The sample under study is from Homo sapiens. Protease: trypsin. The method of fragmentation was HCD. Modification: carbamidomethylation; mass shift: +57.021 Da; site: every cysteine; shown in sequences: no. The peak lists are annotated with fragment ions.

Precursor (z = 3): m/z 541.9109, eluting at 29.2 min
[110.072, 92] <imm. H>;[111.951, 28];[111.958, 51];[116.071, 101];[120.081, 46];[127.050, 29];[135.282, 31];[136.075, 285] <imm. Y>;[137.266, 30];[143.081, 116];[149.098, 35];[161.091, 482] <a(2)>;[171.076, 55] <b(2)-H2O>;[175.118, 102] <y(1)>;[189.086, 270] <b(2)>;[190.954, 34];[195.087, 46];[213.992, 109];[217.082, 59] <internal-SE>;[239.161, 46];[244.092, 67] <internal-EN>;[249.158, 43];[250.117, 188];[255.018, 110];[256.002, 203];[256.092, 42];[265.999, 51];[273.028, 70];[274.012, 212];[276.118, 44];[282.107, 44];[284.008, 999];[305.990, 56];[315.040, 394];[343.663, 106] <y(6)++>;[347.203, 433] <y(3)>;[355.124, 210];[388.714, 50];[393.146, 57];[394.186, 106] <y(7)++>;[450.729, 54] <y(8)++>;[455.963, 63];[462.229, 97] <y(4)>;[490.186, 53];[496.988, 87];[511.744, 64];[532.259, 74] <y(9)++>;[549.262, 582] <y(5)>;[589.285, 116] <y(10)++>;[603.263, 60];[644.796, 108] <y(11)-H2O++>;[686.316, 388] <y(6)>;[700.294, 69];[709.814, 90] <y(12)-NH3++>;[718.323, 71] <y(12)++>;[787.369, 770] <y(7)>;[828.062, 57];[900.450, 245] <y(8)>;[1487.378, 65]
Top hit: TSEENYLTHSDTAR, 99%
PTMs: none
Monoisotopic mass: 1622.7172 Da
Precursor mass error: -3.9 ppm
Share of listed intensity explained: 54%
Protein: tRNA (adenine(37)-N6)-methyltransferase (TRMO, Q9BU70)
Protein positions: 226-239
Protein's organism: Homo sapiens
Observed mass: 1622.711 Da